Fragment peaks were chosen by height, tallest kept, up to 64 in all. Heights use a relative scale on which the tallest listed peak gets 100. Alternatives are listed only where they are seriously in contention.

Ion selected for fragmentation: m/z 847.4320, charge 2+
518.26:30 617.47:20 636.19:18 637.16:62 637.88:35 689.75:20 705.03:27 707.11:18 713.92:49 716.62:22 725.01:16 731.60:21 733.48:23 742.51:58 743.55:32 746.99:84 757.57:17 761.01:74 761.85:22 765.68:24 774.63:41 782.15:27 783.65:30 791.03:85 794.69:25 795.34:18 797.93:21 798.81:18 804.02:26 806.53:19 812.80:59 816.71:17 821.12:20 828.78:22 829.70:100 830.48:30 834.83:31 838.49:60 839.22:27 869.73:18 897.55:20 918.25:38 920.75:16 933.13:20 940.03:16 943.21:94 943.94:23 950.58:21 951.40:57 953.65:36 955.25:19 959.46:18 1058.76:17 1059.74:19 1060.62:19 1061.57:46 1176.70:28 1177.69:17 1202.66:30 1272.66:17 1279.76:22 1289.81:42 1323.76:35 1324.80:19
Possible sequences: {"LPGHSGSVNEVVFHSK": "99%"}
PTMs: none; Molecular formula: C75H116N22O23; Theoretical neutral mass: 1692.8584 Da; Mass error: -5.3 ppm; Intensity explained: 31%; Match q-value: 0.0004; Residues whose order the peaks leave open: G6-S7, N9-E10, H14-S15
Interpreted peaks: 518.26 [y4], 617.47 [y5], 713.92 [y13++], 716.62 [y6], 742.51 [y14++], 774.63 [b15++], 791.03 [y15++], 838.49 [precursor-H2O++], 950.58 [a10], 959.46 [y8], 1058.76 [y9], 1060.62 [b11-NH3], 1176.70 [b12], 1177.69 [b12 iso1], 1202.66 [y11], 1272.66 [y12-NH3], 1289.81 [y12], 1323.76 [b13], 1324.80 [b13 iso1]

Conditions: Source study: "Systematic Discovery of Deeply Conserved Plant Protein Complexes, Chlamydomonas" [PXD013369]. organism=Chlamydomonas reinhardtii. Conditions of this sample: run type: fraction series; strain: UTEX 2337 (cell wall-less); material: whole cells; extract: nuclear extract (CelLytic PN kit); method: size exclusion fractionation (BioSep-SEC-s4000), Orbitrap Fusion; fraction: 34. The digestion used trypsin. MS2 resolution: low (0.5 m/z tolerance).